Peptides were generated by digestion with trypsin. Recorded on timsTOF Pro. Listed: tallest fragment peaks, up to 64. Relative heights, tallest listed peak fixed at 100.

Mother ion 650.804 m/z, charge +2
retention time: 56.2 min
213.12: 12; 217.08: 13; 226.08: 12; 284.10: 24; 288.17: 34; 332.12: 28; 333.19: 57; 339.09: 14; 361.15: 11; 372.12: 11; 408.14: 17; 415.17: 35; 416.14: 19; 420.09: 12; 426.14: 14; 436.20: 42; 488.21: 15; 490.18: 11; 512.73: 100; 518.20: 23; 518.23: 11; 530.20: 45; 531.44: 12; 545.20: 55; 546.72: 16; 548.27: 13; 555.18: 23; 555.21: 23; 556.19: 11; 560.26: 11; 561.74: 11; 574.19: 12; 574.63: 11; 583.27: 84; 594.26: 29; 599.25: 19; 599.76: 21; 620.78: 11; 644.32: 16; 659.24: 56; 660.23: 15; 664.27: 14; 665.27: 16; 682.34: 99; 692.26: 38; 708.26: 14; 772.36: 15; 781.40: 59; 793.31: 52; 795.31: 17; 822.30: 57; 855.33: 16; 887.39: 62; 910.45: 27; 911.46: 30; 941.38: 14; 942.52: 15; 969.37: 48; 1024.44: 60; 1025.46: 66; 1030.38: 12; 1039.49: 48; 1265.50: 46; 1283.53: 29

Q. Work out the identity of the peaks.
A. 436.20 (y4); 583.27 (y5); 682.34 (y6); 781.40 (y7); 910.45 (y8); 1039.49 (y9); 911.46 (y8+i)

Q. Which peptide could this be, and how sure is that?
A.
  NFEEVVFDSSK, probability 99%

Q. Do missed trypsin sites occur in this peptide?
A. No site was missed.

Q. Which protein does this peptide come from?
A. Protein disulfide-isomerase (p4hb, A0A8C9YQC7, Sander lucioperca), residues 425 to 435.

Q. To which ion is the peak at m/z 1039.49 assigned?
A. m/z 1039.49 is y9: the last 9 residues (EEVVFDSSK), charge 1+.